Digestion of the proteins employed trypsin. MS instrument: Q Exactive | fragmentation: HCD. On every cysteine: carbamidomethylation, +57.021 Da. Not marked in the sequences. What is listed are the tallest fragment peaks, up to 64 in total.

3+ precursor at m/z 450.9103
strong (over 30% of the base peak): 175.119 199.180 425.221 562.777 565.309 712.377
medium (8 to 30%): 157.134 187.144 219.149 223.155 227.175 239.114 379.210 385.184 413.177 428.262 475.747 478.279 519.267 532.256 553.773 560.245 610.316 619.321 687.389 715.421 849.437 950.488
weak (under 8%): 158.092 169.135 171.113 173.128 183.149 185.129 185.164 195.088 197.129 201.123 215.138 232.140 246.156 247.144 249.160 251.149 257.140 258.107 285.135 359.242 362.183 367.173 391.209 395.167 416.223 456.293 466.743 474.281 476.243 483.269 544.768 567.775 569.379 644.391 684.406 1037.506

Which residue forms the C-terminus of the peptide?
Arginine, symbol R.

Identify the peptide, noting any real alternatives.
1. LLSSTHFSVFGR, 99%

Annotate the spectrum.
158.09 = y1-NH3, 173.13 = LS-CO internal, 175.12 = y1, 199.18 = a2, 201.12 = LS internal, 219.15 = VF-CO internal, 227.18 = b2, 232.14 = y2, 239.11 = TH internal, 247.14 = VF internal, 257.14 = HF-CO internal, 285.14 = HF internal, 362.18 = y3-NH3, 379.21 = y3, 413.18 = SSTH internal, 425.22 = y7^2+, 466.74 = y8-H2O^2+, 475.75 = y8^2+, 478.28 = y4, 519.27 = y9^2+, 553.77 = y10-H2O^2+, 562.78 = y10^2+, 565.31 = y5, 610.32 = y11-H2O^2+, 619.32 = y11^2+, 712.38 = y6, 849.44 = y7, 950.49 = y8

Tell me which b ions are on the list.
b2.